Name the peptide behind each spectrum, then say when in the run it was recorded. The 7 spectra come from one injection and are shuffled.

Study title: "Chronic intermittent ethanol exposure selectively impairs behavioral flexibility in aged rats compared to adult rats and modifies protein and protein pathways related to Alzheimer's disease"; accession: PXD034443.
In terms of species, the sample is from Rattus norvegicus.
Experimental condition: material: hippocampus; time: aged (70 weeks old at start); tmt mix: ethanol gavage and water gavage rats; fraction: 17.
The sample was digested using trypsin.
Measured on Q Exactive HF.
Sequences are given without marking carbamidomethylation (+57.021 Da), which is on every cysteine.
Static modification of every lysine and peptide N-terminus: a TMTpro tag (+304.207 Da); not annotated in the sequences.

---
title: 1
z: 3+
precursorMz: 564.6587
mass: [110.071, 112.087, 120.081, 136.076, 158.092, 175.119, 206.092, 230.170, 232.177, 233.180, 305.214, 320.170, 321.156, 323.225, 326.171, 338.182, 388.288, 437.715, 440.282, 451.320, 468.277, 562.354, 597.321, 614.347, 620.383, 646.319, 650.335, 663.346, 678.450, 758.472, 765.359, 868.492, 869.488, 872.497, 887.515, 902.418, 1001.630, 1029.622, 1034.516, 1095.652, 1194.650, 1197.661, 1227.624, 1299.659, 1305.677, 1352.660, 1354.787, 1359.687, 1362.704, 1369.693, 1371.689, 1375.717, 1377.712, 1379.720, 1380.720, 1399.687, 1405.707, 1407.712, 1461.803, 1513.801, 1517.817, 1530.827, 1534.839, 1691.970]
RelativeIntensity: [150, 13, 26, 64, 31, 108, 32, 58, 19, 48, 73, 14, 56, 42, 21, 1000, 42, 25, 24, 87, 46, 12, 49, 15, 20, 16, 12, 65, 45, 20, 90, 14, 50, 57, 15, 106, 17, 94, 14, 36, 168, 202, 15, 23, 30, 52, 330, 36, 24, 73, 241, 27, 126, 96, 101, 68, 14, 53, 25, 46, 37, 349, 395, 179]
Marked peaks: y1+ +R (175.119) | y2+ +Y (338.182) | y5+ +PLD (663.346) | y6+ +K (1095.652) | b1+ +Y (468.277) | b2+ +E (597.321) | b3+ +K (1029.622) | b5++ +PL (620.383) | b6+ +D (1354.787) | y1-NH3+ (158.092) | y2-H2O+ (320.170) | y2-NH3+ (321.156) | y5-NH3+ (646.319) | a1+ (440.282) | a3+ (1001.630) | parent+ (1691.970) | internal-PLD (326.171) | internal-KPLD (758.472) | imm(R-NH3) (112.087) | imm(Y) (136.076) | whole tag (305.214)
Proposed peptides:
1. YEKPLDYR	very strong
Elution time: 42.5 minutes

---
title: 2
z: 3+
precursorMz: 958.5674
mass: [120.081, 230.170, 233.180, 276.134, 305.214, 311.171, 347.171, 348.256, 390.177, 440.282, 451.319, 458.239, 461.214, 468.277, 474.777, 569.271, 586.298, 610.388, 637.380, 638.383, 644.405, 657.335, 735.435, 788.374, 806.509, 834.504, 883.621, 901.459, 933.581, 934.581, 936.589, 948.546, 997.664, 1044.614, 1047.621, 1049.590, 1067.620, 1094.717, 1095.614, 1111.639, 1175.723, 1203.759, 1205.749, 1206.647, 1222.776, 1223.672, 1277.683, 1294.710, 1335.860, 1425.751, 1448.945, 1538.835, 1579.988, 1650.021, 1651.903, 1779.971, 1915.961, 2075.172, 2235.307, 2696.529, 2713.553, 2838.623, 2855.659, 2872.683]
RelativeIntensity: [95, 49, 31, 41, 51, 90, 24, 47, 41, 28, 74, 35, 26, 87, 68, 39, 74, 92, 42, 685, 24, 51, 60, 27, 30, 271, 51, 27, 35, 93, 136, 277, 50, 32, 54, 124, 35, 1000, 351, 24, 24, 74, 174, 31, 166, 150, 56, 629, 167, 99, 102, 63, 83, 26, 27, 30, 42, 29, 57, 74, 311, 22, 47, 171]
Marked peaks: y1+ +K (451.319) | y2+ +K (883.621) | y3+ +N (997.664) | y4+ +P (1094.717) | y5+ +Q (1222.776) | y6+ +L (1335.860) | y7+ +L (1448.945) | y8+ +M (1579.988) | b1+ +Y (468.277) | b3+ +GL (638.383) | b4+ +P (735.435) | b5+ +V (834.504) | b6+ +N (948.546) | b7+ +F (1095.614) | b8+ +Q (1223.672) | b9+ +A (1294.710) | b10+ +M (1425.751) | b11+ +L (1538.835) | b13+ +LQ (1779.971) | y5-NH3+ (1205.749) | b8-NH3+ (1206.647) | b9-NH3+ (1277.683) | a1+ (440.282) | a3+ (610.388) | a5+ (806.509) | a7+ (1067.620) | internal-FQ (276.134) | internal-PVN (311.171) | internal-FQA (347.171) | internal-NFQ (390.177) | internal-PVNF (458.239) | internal-NFQA (461.214) | internal-PVNFQ (586.298) | internal-PNK (644.405) | internal-PVNFQA (657.335) | imm(F) (120.081) | whole tag (305.214)
Proposed peptides:
1. YGLPVNFQAMLLQPNKK	very strong
Elution time: 88.7 minutes

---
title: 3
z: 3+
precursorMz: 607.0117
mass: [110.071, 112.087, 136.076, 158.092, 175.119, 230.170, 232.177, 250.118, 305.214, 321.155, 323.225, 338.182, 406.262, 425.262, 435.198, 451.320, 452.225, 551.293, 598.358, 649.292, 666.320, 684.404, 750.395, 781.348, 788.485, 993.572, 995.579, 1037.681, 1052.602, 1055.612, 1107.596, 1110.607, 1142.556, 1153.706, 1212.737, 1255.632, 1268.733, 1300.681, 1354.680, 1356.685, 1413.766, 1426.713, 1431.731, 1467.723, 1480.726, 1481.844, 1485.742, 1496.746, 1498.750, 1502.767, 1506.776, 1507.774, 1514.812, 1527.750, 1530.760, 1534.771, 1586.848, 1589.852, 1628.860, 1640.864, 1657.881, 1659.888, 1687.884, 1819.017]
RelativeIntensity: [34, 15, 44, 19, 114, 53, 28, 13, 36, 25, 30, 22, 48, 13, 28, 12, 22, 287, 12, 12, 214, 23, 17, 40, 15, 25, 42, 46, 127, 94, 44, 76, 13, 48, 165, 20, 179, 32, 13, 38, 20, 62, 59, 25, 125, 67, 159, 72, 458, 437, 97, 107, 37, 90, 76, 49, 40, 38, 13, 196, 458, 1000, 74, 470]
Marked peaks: y1+ +R (175.119) | y2+ +Y (338.182) | y3+ +N (452.225) | y4+ +V (551.293) | y5+ +D (666.320) | y6+ +D (781.348) | y8+ +SK (1300.681) | y9+ +L (1413.766) | b1+ +T (406.262) | b5+ (1153.706) | b6+ +D (1268.733) | b7++ +V (684.404) | b8+ +N (1481.844) | y1-NH3+ (158.092) | y2-NH3+ (321.155) | y3-NH3+ (435.198) | y5-NH3+ (649.292) | parent+ (1819.017) | imm(R-NH3) (112.087) | imm(Y) (136.076) | whole tag (305.214)
Proposed peptides:
1. TLSKDDVNYR	very strong
Elution time: 39.5 minutes

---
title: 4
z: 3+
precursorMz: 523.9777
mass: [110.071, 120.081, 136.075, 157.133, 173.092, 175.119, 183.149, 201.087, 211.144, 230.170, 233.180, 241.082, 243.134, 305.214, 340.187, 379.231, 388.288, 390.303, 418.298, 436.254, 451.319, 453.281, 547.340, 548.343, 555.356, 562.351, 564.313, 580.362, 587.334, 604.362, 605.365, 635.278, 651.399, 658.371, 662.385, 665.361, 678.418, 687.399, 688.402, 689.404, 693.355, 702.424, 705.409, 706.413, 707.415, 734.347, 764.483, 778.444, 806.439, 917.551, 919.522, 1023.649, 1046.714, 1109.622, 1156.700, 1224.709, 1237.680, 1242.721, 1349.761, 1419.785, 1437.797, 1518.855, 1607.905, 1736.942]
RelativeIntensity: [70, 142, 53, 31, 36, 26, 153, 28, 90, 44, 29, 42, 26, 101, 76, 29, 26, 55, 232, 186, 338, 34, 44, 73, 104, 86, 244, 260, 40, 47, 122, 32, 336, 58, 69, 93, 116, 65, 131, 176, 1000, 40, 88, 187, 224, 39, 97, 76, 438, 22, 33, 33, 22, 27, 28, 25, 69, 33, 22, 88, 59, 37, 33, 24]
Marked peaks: y1+ +K (451.319) | y2+ +E (580.362) | y3+ +A (651.399) | y4+ +L (764.483) | b1+ +M (436.254) | b2+ +Q (564.313) | b3+ +E (693.355) | b4+ +L (806.439) | b5+ +L (919.522) | y2-H2O+ (562.351) | a3+ (665.361) | a4+ (778.444) | internal-AE-CO (173.092) | internal-AE (201.087) | internal-EL (243.134) | whole tag (305.214)
Proposed peptides:
1. MQELLAEK	very strong
Elution time: 70.0 minutes

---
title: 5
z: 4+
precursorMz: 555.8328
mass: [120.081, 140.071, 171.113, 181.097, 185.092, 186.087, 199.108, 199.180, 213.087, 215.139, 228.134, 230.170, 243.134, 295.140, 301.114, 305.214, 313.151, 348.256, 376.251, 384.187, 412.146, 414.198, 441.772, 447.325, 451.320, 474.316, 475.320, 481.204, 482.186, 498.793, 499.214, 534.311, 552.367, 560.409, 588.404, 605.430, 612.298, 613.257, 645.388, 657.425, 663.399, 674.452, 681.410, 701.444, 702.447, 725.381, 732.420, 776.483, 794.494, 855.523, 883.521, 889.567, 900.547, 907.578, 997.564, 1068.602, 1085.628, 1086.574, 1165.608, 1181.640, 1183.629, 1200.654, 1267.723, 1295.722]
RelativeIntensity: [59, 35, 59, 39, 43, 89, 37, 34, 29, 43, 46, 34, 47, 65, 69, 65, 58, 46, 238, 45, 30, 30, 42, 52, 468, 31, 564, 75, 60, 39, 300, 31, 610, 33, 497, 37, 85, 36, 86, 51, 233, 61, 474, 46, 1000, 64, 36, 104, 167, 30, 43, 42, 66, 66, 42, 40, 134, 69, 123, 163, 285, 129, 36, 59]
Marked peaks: y1+ +K (451.320) | y2+ +T (552.367) | y3+ +E (681.410) | y4+ +I (794.494) | y5+ +L (907.578) | b1+ +A (376.251) | b2+ +V (475.320) | b3+ +L (588.404) | b4+ +N (702.447) | b6+ +PT (900.547) | b8+ +NA (1085.628) | b9+ +D (1200.654) | y3-H2O+ (663.399) | y4-H2O+ (776.483) | y5-H2O+ (889.567) | b6-NH3+ (883.521) | b7-NH3+ (997.564) | b8-NH3+ (1068.602) | b9-NH3+ (1183.629) | b10-H2O+ (1295.722) | a1+ (348.256) | a2+ (447.325) | a3+ (560.409) | a4+ (674.452) | internal-PT-CO (171.113) | internal-PT-H2O (181.097) | internal-NA (186.087) | internal-PT (199.108) | internal-IE-CO (215.139) | internal-LN (228.134) | internal-IE (243.134) | internal-NPT-H2O (295.140) | internal-NAD (301.114) | internal-NPT (313.151) | internal-PTNA (384.187) | internal-NADI (414.198) | internal-PTNAD (499.214) | internal-PTNADI (612.298) | whole tag (305.214)
Proposed peptides:
1. AVLNPTNADILIETK	very strong
Elution time: 84.9 minutes

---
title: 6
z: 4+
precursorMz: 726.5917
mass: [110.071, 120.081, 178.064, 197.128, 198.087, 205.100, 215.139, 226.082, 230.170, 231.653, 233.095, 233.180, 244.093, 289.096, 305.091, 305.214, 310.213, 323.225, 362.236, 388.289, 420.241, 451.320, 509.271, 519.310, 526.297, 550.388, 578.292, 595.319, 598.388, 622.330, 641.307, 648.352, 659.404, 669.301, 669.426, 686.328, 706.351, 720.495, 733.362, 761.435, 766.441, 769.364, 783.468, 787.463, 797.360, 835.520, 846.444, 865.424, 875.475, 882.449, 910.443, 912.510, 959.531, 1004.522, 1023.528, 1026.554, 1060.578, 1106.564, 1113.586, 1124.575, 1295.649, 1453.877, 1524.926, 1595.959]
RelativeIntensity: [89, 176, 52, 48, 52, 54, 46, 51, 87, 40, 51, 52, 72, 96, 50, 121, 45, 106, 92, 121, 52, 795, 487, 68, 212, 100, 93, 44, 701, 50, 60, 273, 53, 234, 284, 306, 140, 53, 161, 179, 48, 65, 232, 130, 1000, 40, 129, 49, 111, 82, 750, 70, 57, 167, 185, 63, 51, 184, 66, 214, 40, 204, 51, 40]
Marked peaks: y1+ +K (451.320) | y2+ +F (598.388) | y3+ +A (669.426) | y4+ +N (783.468) | y5+ +E (912.510) | y6+ +N (1026.554) | y7+ +S (1113.586) | b1+ +G (362.236) | b2+ +M[Oxidation] (509.271) | b3+ +C (669.301) | b4+ +Q (797.360) | b5+ +L (910.443) | b6+ +I (1023.528) | b7+ +T (1124.575) | y4-NH3+ (766.441) | b4-CH4SO+ (733.362) | b5-CH4SO+ (846.444) | b6-CH4SO+ (959.531) | b7-CH4SO+ (1060.578) | b7-H2O+ (1106.564) | a3+ (641.307) | a4+ (769.364) | a5+ (882.449) | internal-IT-H2O (197.128) | internal-TM-CO (205.100) | internal-IT (215.139) | internal-NE-H2O (226.082) | internal-TM (233.095) | internal-NE (244.093) | internal-CQ (289.096) | internal-CGS (305.091) | imm(F) (120.081) | whole tag (305.214)
Proposed peptides:
1. GM[Oxidation]CQLITMACGSCSNENAFK	very strong
Elution time: 70.3 minutes

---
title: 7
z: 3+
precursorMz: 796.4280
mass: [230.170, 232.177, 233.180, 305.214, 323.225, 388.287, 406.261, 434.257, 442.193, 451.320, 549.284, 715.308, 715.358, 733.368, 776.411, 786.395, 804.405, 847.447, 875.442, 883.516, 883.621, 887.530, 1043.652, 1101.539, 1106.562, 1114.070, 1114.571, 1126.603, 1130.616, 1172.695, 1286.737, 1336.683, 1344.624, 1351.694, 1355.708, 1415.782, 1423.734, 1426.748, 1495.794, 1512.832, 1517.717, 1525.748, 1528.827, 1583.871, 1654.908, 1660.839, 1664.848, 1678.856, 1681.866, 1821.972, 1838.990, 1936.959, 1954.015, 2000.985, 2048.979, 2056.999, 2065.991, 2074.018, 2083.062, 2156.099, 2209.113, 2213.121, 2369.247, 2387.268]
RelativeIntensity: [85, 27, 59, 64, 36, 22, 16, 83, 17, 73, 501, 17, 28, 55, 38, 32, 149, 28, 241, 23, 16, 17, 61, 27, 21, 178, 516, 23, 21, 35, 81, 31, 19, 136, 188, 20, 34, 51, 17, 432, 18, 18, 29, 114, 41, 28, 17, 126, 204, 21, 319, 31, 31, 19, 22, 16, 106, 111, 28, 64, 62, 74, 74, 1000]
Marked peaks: y1+ +K (451.320) | y2+ +K (883.621) | y3+ +C (1043.652) | y4+ +E (1172.695) | y5+ +N (1286.737) | y6+ +E (1415.782) | y7+ +P (1512.832) | y8+ +A (1583.871) | y9+ +A (1654.908) | y11+ +PS (1838.990) | y12+ +D (1954.015) | b1+ +E (434.257) | b2+ +D (549.284) | b4+ +PS (733.368) | b5+ +A (804.405) | b6+ +A (875.442) | b8+ +PE (1101.539) | b10+ +NE (1344.624) | b12+ +CK (1936.959) | y7-NH3+ (1495.794) | y11-NH3+ (1821.972) | b4-H2O+ (715.358) | b5-H2O+ (786.395) | a1+ (406.261) | a5+ (776.411) | a6+ (847.447) | parent+ (2387.268) | whole tag (305.214)
Proposed peptides:
1. EDPSAAPENECKK	very strong
Elution time: 32.8 minutes